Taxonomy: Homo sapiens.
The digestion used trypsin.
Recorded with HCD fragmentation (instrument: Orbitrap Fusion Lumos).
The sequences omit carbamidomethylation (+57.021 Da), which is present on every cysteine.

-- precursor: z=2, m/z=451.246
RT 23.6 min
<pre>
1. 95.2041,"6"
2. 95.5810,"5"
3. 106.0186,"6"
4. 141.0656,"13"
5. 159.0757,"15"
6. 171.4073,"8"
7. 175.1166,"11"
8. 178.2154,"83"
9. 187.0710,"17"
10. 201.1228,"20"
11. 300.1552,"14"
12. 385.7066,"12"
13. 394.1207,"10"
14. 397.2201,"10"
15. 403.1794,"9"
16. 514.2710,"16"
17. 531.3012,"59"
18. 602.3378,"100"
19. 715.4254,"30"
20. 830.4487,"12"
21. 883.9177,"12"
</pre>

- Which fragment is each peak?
  602.3378: y4
531.3012: y3
715.4254: y5
187.0710: b2
514.2710: y3-NH3
159.0757: a2
300.1552: b3
830.4487: y6
175.1166: y1

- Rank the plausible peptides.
  1. ADLANK(gg)R | confident

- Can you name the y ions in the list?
  y1, y3, y4, y5 and y6.